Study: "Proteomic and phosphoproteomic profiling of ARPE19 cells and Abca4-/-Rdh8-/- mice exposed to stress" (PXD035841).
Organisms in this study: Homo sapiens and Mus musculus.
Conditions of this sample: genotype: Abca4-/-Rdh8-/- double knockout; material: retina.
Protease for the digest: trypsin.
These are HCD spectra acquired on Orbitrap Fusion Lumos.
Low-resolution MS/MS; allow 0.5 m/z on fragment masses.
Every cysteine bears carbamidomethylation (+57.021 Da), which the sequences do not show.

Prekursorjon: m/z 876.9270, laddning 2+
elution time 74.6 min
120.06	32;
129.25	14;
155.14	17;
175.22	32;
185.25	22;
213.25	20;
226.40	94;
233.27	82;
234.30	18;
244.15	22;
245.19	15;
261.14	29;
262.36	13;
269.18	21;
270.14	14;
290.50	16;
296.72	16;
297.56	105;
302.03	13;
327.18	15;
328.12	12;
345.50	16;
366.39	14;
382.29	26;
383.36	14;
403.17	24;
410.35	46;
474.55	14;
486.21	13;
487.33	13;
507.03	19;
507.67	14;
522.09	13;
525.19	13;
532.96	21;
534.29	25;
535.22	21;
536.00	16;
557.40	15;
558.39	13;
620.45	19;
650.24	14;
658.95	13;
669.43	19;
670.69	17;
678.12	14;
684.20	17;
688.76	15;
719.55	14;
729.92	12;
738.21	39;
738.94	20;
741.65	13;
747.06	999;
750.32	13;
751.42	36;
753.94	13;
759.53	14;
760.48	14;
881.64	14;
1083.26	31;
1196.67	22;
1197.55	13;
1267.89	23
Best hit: FIPGAALN(deam)SMTDMLDR
ID confidence: 0.75
Observed mass: 1751.839 Da
Explained peaks: 175.22 y1, 403.17 y3, 534.29 y4, 1083.26 y9, 1196.67 y10, 747.06 y14^2, 261.14 b2, 244.15 b2-NH3, 233.27 a2, 1197.55 y10 M+1